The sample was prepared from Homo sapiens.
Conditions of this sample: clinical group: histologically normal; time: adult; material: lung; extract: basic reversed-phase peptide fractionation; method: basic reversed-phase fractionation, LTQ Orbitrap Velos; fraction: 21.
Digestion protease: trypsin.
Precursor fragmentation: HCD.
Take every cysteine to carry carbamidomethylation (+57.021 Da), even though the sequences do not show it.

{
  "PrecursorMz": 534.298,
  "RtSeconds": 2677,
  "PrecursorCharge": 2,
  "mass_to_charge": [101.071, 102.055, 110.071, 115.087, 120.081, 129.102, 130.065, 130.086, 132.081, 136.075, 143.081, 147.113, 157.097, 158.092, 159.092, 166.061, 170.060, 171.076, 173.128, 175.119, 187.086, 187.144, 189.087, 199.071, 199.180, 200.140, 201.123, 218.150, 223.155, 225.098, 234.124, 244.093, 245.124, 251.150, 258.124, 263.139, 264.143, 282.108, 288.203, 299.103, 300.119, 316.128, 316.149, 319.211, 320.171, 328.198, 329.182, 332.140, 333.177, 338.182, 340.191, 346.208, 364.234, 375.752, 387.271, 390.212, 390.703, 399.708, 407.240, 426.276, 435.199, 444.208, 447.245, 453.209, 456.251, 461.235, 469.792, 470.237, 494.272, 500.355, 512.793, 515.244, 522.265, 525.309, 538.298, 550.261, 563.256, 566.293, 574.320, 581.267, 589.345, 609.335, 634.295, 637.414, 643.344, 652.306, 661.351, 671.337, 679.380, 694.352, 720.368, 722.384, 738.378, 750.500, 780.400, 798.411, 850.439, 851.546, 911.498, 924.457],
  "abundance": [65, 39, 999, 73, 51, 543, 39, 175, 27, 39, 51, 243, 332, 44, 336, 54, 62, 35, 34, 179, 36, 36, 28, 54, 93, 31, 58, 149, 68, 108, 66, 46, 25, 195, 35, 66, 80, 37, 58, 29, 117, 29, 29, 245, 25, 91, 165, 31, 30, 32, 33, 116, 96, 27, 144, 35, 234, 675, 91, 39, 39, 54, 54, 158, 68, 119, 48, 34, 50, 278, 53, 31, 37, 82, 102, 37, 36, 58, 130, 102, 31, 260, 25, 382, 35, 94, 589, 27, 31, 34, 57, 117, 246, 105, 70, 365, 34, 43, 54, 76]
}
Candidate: [+43.0058]-LLHSLDQAK - 0.99
Modified residues: carbamylation on the N-terminus
Molecular formula: C46H78N14O15
Observed mass: 1066.581 Da
Residues the ladder does not order: none
Assignments: immonium H = 110.071, y7 2+ = 399.708, y6 = 661.351, a1 = 129.102, y7 = 798.411, b1 = 157.097, y1 = 147.113, y7-H2O 2+ = 390.703, internal-LH = 251.150, y1-NH3 = 130.086, y3-NH3 = 329.182, internal-HSLD = 453.209, y2 = 218.150, y5 = 574.320, y4 = 461.235, b6 = 722.384, y3 = 346.208, internal-HS = 225.098, b3 = 407.240, y3-H2O = 328.198, y7-H2O = 780.400, y8 2+ = 456.251, internal-LH-CO = 223.155, immonium Q = 101.071, y2-NH3 = 201.123, y4-NH3 = 444.208, y8 = 911.498, y8-H2O 2+ = 447.245, b4 = 494.272, internal-DQ = 244.093, y6-H2O = 643.344, b7 = 850.439, internal-LHS = 338.182, b5-H2O = 589.345, y2-H2O = 200.140, internal-SLD = 316.149, internal-LHS-H2O = 320.171